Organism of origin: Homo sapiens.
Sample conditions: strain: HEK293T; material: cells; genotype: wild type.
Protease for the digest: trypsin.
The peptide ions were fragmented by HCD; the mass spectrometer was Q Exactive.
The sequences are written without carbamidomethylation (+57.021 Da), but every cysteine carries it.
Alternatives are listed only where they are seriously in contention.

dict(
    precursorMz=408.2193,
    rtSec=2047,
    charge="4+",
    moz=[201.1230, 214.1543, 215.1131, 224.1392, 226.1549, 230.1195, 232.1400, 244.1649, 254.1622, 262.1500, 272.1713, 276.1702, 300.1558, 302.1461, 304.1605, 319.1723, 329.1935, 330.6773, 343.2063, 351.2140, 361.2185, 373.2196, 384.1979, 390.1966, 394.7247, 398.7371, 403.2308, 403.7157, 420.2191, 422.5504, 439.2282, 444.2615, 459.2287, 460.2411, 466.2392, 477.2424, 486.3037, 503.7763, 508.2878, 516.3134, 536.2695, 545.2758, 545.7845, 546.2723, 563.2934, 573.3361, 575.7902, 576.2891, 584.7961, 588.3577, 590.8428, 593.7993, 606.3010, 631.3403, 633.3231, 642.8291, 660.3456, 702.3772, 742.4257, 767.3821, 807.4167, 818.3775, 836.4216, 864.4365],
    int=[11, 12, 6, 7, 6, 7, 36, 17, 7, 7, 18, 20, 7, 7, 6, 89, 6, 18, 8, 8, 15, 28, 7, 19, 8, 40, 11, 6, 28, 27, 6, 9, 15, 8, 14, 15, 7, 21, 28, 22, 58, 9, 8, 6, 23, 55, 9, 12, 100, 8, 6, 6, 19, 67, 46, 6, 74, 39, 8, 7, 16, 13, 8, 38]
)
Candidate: AFKPPPRPDFGTSGR (0.99)
Molecular formula: C74H112N22O20; Monoisotopic mass: 1628.8423 Da; Intensity explained: 48%; Cleavages seen: 7 of 14; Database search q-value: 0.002; Species: Homo sapiens; Measured neutral mass: 1628.848 Da; Order not shown by the fragments: A1-P4, P6-D9, G14-R15
Matched peaks: y2-NH3 215.1131, y5-H2O++ 230.1195, y2 232.1400, y3-NH3 302.1461, y3 319.1723, b3-H2O 329.1935, int. PPR 351.2140, p-H2O++++ 403.7157, y4 420.2191, b4 444.2615, y5-H2O 459.2287, int. PRPD 466.2392, y5 477.2424, b9++ 503.7763, y10-H2O++ 536.2695, y10++ 545.2758, int. PPRPD 563.2934, y11-H2O++ 584.7961, y11++ 593.7993, y6-H2O 606.3010, y12-H2O++ 633.3231, int. PPPRPD 660.3456, y8-H2O 818.3775